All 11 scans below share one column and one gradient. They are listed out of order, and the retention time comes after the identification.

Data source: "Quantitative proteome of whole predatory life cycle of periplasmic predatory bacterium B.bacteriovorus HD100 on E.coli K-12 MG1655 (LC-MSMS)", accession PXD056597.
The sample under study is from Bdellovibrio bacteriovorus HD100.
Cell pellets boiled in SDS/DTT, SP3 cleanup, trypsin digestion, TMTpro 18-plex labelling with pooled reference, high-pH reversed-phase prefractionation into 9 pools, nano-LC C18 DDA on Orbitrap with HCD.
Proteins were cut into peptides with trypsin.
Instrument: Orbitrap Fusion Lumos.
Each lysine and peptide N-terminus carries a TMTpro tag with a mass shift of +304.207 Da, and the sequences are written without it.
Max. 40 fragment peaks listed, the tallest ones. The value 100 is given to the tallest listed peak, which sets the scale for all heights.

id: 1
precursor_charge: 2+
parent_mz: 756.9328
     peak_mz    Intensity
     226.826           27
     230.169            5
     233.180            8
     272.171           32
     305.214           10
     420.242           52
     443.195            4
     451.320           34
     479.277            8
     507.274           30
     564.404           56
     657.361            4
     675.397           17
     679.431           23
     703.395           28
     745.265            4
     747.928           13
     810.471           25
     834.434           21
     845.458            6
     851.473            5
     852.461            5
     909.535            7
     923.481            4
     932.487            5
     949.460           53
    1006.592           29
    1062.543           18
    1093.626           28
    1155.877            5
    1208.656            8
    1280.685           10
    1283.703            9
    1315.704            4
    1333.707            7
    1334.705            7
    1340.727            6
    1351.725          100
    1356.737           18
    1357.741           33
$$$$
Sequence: DSPVMDLK (near certain)
Fragment assignments: 451.320: y1 | 564.404: y2 | 679.431: y3 | 810.471: y4 | 909.535: y5 | 1006.592: y6 | 1093.626: y7 | 420.242: b1 | 507.274: b2 | 703.395: b4 | 834.434: b5 | 949.460: b6 | 1062.543: b7 | 479.277: a2 | 675.397: a4 | 747.928: precursor-H2O^2 | 443.195: internal-PVMD | 305.214: intact tag
Elution time: 64.6 minutes

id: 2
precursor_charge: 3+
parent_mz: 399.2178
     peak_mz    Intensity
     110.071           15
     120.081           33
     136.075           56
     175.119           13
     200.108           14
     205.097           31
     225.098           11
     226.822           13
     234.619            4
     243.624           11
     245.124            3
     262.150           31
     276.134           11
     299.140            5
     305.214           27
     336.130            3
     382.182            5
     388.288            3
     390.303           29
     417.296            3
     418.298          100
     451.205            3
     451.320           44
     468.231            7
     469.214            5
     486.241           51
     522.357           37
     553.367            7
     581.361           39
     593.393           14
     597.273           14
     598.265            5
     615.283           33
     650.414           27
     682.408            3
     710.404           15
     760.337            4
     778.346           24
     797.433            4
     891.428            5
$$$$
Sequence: LYESHSR (near certain)
Fragment assignments: 175.119: y1 | 262.150: y2 | 200.108: y3^2 | 486.241: y4 | 243.624: y4^2 | 615.283: y5 | 778.346: y6 | 418.298: b1 | 581.361: b2 | 710.404: b3 | 797.433: b4 | 245.124: y2-NH3 | 382.182: y3-NH3 | 468.231: y4-H2O | 469.214: y4-NH3 | 234.619: y4-H2O^2 | 597.273: y5-H2O | 299.140: y5-H2O^2 | 760.337: y6-H2O | 390.303: a1 | 553.367: a2 | 682.408: a3 | 225.098: internal-SH | 110.071: imm(H) | 136.075: imm(Y) | 305.214: intact tag
Elution time: 31.9 minutes

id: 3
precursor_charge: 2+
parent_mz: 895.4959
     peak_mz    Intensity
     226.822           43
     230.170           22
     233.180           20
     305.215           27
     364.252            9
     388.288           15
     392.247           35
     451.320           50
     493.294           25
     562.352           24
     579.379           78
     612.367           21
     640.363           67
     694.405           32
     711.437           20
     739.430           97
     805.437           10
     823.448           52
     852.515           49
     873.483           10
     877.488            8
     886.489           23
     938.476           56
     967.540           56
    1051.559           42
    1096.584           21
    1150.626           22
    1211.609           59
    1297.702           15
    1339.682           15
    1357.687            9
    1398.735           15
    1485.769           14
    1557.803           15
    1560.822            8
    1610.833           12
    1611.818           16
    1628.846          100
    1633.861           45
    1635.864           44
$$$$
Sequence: STFVIDEDQK (near certain)
Fragment assignments: 451.320: y1 | 579.379: y2 | 694.405: y3 | 823.448: y4 | 938.476: y5 | 1051.559: y6 | 1150.626: y7 | 1297.702: y8 | 1398.735: y9 | 392.247: b1 | 493.294: b2 | 640.363: b3 | 739.430: b4 | 852.515: b5 | 967.540: b6 | 1096.584: b7 | 1211.609: b8 | 1339.682: b9 | 562.352: y2-NH3 | 805.437: y4-H2O | 364.252: a1 | 612.367: a3 | 711.437: a4 | 886.489: precursor-H2O^2 | 305.215: intact tag
Elution time: 61.7 minutes

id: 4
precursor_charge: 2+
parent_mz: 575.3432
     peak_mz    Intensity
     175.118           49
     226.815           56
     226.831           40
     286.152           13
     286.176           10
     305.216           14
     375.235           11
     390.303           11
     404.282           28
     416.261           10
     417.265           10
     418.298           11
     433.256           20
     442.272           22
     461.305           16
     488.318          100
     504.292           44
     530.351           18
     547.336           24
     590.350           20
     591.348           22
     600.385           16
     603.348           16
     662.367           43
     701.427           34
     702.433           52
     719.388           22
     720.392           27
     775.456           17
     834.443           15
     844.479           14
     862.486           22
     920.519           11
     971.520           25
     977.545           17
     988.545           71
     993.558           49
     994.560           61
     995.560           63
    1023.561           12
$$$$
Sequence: IEDLSIR (near certain)
Fragment assignments: 175.118: y1 | 375.235: y3 | 488.318: y4 | 603.348: y5 | 418.298: b1 | 547.336: b2 | 662.367: b3 | 775.456: b4 | 862.486: b5 | 844.479: b5-H2O | 390.303: a1 | 305.216: intact tag
Likely interfering peptide: VGEENSVTAIIQR, 3+, precursor 573.99. Ions: 416.261: y3 | 461.305: b2 | 590.350: b3 | 600.385: y5 | 701.427: y6 | 719.388: b4
Elution time: 63.5 minutes

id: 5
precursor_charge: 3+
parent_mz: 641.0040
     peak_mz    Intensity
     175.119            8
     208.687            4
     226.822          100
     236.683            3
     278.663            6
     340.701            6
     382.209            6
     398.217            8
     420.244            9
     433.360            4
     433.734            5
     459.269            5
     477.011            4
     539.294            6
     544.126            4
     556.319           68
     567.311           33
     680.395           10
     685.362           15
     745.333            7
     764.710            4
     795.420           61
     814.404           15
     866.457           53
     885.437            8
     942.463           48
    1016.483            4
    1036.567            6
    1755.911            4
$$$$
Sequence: DFLDALGAEEPGLNR (near certain)
Fragment assignments: 175.119: y1 | 459.269: y4 | 556.319: y5 | 278.663: y5^2 | 685.362: y6 | 814.404: y7 | 885.437: y8 | 942.463: y9 | 420.244: b1 | 567.311: b2 | 680.395: b3 | 795.420: b4 | 866.457: b5 | 1036.567: b7 | 539.294: y5-NH3 | 382.209: internal-PGLN
Elution time: 83.3 minutes

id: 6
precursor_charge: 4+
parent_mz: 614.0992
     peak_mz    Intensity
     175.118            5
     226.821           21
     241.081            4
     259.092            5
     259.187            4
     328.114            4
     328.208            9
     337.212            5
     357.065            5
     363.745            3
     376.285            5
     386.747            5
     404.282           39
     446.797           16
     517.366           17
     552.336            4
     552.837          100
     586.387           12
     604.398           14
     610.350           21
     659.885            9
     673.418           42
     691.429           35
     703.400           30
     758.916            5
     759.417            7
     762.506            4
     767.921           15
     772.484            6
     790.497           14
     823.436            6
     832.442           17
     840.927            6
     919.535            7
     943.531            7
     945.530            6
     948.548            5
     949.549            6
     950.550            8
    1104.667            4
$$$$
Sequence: VISSVEESVDPDKTAIR (near certain)
Fragment assignments: 175.118: y1 | 446.797: y5^2 | 1104.667: y7 | 552.837: y7^2 | 610.350: y8^2 | 659.885: y9^2 | 703.400: y10^2 | 767.921: y11^2 | 832.442: y12^2 | 404.282: b1 | 517.366: b2 | 604.398: b3 | 691.429: b4 | 790.497: b5 | 919.535: b6 | 758.916: y11-H2O^2 | 823.436: y12-H2O^2 | 586.387: b3-H2O | 673.418: b4-H2O | 772.484: b5-H2O | 376.285: a1 | 762.506: a5 | 241.081: internal-EE-H2O | 259.092: internal-EE | 328.114: internal-DPD | 759.417: y11-H2O^2 iso1
Elution time: 70.5 minutes

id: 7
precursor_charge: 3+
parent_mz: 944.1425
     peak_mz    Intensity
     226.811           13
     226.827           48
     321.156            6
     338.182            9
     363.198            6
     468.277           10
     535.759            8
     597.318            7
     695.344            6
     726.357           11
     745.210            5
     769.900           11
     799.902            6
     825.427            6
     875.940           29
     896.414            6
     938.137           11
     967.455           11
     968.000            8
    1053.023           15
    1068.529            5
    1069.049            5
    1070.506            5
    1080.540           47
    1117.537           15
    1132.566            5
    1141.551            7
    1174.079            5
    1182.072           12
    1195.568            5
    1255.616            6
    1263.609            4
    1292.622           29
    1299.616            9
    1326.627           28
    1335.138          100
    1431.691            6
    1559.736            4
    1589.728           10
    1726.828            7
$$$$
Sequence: YEEVNMALQRPDIASNQTQYR (near certain)
Fragment assignments: 338.182: y2 | 695.344: y5 | 896.414: y7 | 967.455: y8 | 1080.540: y9 | 1195.568: y10 | 1292.622: y11 | 1053.023: y18^2 | 1117.537: y19^2 | 1182.072: y20^2 | 468.277: b1 | 597.318: b2 | 726.357: b3 | 825.427: b4 | 1070.506: b6 | 1141.551: b7 | 769.900: b10^2 | 875.940: b12^2 | 968.000: b14^2 | 1068.529: b16^2 | 1132.566: b17^2 | 321.156: y2-NH3 | 1431.691: y12-NH3 | 1559.736: y13-NH3 | 1174.079: b18-H2O^2 | 938.137: precursor-H2O^3
Elution time: 62.9 minutes

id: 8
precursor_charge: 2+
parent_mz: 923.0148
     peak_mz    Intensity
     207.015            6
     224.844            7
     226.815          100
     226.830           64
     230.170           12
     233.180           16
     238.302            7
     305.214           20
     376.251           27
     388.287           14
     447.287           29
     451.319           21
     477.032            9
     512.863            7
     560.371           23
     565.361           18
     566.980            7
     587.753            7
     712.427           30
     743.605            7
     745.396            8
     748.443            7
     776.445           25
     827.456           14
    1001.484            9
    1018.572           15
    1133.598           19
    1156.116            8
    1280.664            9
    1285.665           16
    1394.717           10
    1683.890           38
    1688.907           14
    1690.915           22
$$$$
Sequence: AALSELEDFNK (near certain)
Fragment assignments: 451.319: y1 | 565.361: y2 | 712.427: y3 | 827.456: y4 | 1285.665: y8 | 376.251: b1 | 447.287: b2 | 560.371: b3 | 776.445: b5 | 1018.572: b7 | 1133.598: b8 | 1280.664: b9 | 1394.717: b10 | 305.214: intact tag
Elution time: 77.7 minutes

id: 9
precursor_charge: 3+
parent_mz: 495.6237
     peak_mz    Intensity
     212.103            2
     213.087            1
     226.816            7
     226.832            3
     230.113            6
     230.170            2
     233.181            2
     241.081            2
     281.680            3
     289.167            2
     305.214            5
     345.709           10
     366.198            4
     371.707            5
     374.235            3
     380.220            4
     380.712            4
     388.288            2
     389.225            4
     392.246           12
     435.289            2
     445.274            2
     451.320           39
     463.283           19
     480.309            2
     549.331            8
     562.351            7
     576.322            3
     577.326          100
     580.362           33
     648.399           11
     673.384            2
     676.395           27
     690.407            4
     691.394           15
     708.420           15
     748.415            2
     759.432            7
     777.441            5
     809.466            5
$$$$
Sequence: SANVTQEK (near certain)
Fragment assignments: 451.320: y1 | 580.362: y2 | 708.420: y3 | 809.466: y4 | 392.246: b1 | 463.283: b2 | 577.326: b3 | 676.395: b4 | 777.441: b5 | 562.351: y2-H2O | 281.680: y2-H2O^2 | 690.407: y3-H2O | 691.394: y3-NH3 | 345.709: y3-H2O^2 | 445.274: b2-H2O | 759.432: b5-H2O | 435.289: a2 | 549.331: a3 | 648.399: a4 | 212.103: internal-TQ-H2O | 230.113: internal-TQ | 305.214: intact tag
Elution time: 37.7 minutes

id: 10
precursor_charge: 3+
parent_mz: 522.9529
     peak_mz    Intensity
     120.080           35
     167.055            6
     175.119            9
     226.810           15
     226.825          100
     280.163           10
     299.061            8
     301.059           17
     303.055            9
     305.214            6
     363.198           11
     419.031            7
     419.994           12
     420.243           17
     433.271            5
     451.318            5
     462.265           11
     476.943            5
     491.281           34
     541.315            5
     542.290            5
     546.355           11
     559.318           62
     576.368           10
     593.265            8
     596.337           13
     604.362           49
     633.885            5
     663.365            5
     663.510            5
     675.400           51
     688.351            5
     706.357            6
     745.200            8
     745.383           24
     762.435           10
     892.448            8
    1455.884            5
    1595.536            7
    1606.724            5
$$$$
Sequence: DALAFGEPVSTR (near certain)
Fragment assignments: 175.119: y1 | 363.198: y3 | 462.265: y4 | 559.318: y5 | 280.163: y5^2 | 745.383: y7 | 892.448: y8 | 420.243: b1 | 491.281: b2 | 604.362: b3 | 675.400: b4 | 542.290: y5-NH3 | 576.368: a3 | 120.080: imm(F) | 305.214: intact tag
Elution time: 63.3 minutes

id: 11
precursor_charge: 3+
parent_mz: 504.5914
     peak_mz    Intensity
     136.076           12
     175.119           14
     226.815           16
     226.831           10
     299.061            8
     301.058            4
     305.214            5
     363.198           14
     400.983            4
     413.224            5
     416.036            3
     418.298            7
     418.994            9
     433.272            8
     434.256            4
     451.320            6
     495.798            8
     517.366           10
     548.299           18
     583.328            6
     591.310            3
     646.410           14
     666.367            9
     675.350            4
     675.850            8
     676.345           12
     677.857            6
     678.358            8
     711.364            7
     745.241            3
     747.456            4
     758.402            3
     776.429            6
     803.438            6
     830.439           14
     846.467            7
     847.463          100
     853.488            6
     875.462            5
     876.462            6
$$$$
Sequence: ENYAM[Oxidation]GLTHR (near certain)
Fragment assignments: 175.119: y1 | 413.224: y3 | 583.328: y5 | 434.256: b1 | 548.299: b2 | 711.364: b3 | 666.367: y6-CH4SO | 136.076: imm(Y) | 305.214: intact tag
Elution time: 39.9 minutes